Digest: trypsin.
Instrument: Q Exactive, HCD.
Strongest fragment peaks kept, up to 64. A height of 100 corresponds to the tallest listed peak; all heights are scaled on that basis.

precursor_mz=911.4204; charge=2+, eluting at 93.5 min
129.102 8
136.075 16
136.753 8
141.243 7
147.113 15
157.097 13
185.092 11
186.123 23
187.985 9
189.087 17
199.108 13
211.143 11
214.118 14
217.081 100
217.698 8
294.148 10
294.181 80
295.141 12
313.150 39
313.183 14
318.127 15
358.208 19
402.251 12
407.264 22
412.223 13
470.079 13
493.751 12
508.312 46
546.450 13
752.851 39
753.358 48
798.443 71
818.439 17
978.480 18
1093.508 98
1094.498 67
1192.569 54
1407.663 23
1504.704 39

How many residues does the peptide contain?
A total of 15 residues.

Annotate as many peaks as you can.
147.11 (y1 +K); 294.18 (y2 +F); 407.26 (y3 +L); 508.31 (y4 +T); 818.44 (y6 +FY); 978.48 (y7 +C[+57.0215]); 1093.51 (y8 +D); 1192.57 (y9 +V); 1407.66 (y11 +SQ); 1504.70 (y12 +P); 752.85 (y12²⁺); 217.08 (b2 +SE); 318.13 (b3 +T); 129.10 (y1-H2O); 189.09 (a2); 157.10 (int. PS-CO); 185.09 (int. PS); 199.11 (int. TP); 295.14 (int. PSQ-H2O); 313.15 (int. PSQ); 136.08 (Y immonium); 753.36 (y12²⁺ 13C)

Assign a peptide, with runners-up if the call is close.
SETPSQVDC[+57.0215]FYTLFK
Certainty: 99%